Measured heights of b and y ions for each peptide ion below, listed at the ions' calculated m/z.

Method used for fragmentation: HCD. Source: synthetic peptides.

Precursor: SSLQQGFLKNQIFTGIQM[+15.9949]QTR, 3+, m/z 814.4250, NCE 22
475.740	143	y8++
549.274	285	y9++
616.325	428	b11++
672.867	714	b12++
679.319	428	y5
746.401	285	b13++
790.914	285	y13++
792.403	285	y6
796.925	285	b14++
825.436	143	b15++
849.425	571	y7
881.978	143	b16++
949.501	571	y16++
950.472	714	y8
1013.531	571	y17++
1097.541	999	y9